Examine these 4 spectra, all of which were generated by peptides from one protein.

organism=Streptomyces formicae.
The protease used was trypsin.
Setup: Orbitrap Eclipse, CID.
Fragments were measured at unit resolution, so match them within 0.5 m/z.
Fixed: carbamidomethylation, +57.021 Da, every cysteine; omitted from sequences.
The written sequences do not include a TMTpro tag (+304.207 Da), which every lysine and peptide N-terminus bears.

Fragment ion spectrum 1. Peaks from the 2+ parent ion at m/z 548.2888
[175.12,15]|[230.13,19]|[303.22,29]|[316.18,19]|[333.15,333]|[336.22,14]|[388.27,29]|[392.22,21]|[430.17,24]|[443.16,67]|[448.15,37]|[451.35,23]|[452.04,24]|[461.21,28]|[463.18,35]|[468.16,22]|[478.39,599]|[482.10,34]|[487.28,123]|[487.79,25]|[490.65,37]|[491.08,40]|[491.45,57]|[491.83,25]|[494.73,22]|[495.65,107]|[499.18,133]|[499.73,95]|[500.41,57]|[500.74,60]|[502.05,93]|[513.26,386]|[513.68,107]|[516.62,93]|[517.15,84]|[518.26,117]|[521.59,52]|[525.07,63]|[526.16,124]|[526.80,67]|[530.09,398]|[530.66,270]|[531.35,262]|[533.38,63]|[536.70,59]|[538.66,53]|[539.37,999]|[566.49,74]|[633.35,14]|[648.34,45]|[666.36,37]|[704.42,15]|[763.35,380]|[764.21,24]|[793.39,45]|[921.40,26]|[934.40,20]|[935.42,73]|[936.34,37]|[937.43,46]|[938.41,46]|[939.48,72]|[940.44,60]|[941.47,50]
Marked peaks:
* 175.12 = y1 +R
* 333.15 = y3 +GT
* 448.15 = y4 +D
* 392.22 = b1 +S
* 463.18 = b2 +A
* 648.34 = b4 +GQ
* 763.35 = b5 +D
* 921.40 = b7 +GT
* 430.17 = y4-H2O
* 502.05 = b3-H2O
* 539.37 = p-H2O^2
* 764.21 = b5 iso1
Best hit: SAGQDGTR
How sure: 0.95

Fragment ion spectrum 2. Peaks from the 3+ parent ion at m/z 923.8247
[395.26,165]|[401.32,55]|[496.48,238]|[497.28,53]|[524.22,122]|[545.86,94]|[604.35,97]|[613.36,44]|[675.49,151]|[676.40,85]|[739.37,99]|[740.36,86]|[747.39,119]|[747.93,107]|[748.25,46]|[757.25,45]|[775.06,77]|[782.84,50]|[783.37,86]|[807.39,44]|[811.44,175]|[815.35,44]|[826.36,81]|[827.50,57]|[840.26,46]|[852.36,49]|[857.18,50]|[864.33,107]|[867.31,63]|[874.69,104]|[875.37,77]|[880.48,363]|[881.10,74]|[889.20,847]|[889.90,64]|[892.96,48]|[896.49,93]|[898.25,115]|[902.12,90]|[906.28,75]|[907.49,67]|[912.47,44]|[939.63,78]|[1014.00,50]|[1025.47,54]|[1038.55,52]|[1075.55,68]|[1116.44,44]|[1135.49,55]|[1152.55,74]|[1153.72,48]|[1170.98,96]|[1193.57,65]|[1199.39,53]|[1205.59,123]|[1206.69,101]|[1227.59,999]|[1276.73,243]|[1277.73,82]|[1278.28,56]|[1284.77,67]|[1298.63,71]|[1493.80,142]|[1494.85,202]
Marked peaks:
* 739.37 = y6
* 826.36 = y7 +S
* 939.63 = y8 +L
* 1038.55 = y9 +V
* 1493.80 = y13
* 747.39 = y13^2
* 783.37 = y14^2 +A
* 889.90 = y16^2 +VD
* 604.35 = b3 +SLV
* 675.49 = b4 +A
* 496.48 = b7^2 +MNA
* 545.86 = b8^2 +V
* 1205.59 = b9 +D
* 1276.73 = b10 +A
* 881.10 = y16-H2O^2
* 676.40 = b4 iso1
* 1206.69 = b9 iso1
* 1277.73 = b10 iso1
Best hit: SLVAMNAVDAPATWVLSNHDVVR
How sure: 0.99

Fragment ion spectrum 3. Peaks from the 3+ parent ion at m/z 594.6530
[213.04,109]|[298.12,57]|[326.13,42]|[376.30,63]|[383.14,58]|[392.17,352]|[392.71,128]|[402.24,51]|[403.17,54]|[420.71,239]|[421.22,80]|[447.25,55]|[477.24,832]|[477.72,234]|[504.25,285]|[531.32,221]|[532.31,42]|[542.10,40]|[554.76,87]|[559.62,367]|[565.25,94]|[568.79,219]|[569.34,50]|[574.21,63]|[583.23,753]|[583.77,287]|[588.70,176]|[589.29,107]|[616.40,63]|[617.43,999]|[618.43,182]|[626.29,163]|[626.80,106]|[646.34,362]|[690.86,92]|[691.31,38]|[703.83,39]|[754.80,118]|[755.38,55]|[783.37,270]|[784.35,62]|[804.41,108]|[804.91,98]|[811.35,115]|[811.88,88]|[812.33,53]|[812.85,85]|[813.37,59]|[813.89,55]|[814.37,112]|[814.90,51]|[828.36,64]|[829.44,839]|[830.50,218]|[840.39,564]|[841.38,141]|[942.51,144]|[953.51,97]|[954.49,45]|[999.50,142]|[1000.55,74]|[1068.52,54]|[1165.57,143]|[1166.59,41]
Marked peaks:
* 402.24 = y3 +QVR
* 531.32 = y4 +E
* 646.34 = y5 +D
* 783.37 = y6 +H
* 392.17 = y6^2
* 840.39 = y7 +G
* 420.71 = y7^2
* 953.51 = y8 +I
* 477.24 = y8^2
* 1068.52 = y9 +D
* 1165.57 = y10 +P
* 583.23 = y10^2
* 703.83 = y13^2 +AGL
* 376.30 = b1 +A
* 447.25 = b2 +A
* 504.25 = b3 +G
* 617.43 = b4 +L
* 829.44 = b6 +PD
* 942.51 = b7 +I
* 999.50 = b8 +G
* 568.79 = b9^2 +H
* 626.29 = b10^2 +D
* 690.86 = b11^2 +E
* 754.80 = b12^2 +Q
* 804.41 = b13^2 +V
* 588.70 = p-H2O^3
* 532.31 = y4 iso1
* 618.43 = b4 iso1
* 784.35 = y6 iso1
* 830.50 = b6 iso1
* 841.38 = y7 iso1
* 954.49 = y8 iso1
* 1000.55 = b8 iso1
* 1166.59 = y10 iso1
Best hit: AAGLPDIGHDEQVR
How sure: 0.99

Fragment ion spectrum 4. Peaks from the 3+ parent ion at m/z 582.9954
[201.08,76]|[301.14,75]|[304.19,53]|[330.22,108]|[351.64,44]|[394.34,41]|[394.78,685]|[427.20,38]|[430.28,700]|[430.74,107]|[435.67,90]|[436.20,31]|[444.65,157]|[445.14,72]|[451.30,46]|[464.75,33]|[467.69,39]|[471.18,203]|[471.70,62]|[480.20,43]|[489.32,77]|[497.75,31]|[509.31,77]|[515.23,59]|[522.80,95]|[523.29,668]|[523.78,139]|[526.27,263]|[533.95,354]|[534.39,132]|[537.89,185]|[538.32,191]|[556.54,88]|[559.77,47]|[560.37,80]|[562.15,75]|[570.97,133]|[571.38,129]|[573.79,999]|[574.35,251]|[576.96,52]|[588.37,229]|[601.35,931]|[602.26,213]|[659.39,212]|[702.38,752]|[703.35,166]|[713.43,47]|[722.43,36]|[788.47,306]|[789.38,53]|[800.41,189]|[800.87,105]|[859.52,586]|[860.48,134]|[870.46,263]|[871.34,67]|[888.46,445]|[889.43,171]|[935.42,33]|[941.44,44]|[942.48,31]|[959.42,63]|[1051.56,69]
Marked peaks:
* 304.19 = y2 +ER
* 601.35 = y5 +PTV
* 301.14 = y5^2
* 702.38 = y6 +T
* 351.64 = y6^2
* 888.46 = y7 +W
* 444.65 = y7^2
* 959.42 = y8 +A
* 480.20 = y8^2
* 489.32 = b2 +IA
* 588.37 = b3 +V
* 659.39 = b4 +A
* 330.22 = b4^2
* 788.47 = b5 +E
* 394.78 = b5^2
* 859.52 = b6 +A
* 430.28 = b6^2
* 523.29 = b7^2 +W
* 573.79 = b8^2 +T
* 722.43 = b11^2 +PTV
* 870.46 = y7-H2O
* 941.44 = y8-H2O
* 713.43 = b11-H2O^2
* 560.37 = a3
* 571.38 = y10-H2O^2 or b3-NH3
* 602.26 = y5 iso1
* 703.35 = y6 iso1
* 789.38 = b5 iso1
* 860.48 = b6 iso1
* 871.34 = y7-H2O iso1
* 889.43 = y7 iso1
Best hit: IAVAEAWTPTVER
How sure: 0.99

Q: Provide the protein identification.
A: Alpha-glucosidase (KY5_2226, A0A291Q728).

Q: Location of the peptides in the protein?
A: AAGLPDIGHDEQVR (225-238), IAVAEAWTPTVER (272-284), SLVAMNAVDAPATWVLSNHDVVR (319-341), SAGQDGTR (401-408).

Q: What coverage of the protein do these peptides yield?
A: Together they cover 58 out of 546 residues (11%).